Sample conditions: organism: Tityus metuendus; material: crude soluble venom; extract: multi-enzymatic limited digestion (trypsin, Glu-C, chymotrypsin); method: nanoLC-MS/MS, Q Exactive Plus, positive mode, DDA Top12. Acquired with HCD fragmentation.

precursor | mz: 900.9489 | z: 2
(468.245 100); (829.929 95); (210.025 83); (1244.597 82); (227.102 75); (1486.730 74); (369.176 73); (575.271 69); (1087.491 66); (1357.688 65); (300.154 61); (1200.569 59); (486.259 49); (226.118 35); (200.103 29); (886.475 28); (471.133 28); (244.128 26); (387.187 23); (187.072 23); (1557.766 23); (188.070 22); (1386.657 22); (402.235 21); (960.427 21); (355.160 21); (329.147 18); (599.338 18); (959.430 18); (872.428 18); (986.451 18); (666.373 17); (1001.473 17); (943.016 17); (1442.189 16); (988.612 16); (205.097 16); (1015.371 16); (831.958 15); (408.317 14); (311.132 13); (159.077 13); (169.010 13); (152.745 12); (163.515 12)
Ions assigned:
- 244.128: y2 +QP
- 187.072: b2 +DA
- 300.154: b3 +I
- 387.187: b4 +S
- 486.259: b5 +V
- 599.338: b6 +L
- 872.428: b9 +TDG
- 1244.597: b12 +DKE
- 1357.688: b13 +I
- 1486.730: b14 +E
- 1557.766: b15 +A
- 226.118: y2-H2O
- 227.102: y2-NH3
- 369.176: b4-H2O
- 468.245: b5-H2O
- 159.077: a2
- 200.103: internal-AQ
- 329.147: internal-EAQ
Sequence: DAISVLTDGDKEIEAQP 0.99
Mass error: +2.4 ppm
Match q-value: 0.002
Residues whose order the peaks leave open: D1-A2, T7-G9, D10-E12, Q16-P17